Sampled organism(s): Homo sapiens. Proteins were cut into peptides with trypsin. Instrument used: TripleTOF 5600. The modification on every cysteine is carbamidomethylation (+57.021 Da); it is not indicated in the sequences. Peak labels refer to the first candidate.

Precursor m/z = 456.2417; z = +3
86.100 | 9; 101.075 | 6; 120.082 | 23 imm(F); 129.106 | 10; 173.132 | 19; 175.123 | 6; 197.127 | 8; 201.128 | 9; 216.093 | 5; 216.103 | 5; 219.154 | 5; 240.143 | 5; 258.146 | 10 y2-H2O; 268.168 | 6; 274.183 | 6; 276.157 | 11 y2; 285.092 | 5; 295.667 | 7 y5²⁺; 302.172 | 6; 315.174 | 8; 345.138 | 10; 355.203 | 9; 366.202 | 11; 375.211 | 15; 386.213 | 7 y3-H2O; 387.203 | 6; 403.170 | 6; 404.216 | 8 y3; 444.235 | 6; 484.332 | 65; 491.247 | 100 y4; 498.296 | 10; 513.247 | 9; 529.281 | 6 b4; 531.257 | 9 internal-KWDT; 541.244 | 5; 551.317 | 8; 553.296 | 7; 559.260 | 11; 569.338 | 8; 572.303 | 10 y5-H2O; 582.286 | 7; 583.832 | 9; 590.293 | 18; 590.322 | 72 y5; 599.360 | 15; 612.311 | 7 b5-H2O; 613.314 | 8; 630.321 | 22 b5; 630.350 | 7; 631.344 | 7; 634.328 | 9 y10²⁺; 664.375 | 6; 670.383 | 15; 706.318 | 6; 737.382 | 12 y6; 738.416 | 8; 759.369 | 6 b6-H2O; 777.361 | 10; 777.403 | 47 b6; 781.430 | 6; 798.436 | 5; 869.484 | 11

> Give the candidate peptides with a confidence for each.
VKWDTFVSQEK
Match probability: 99%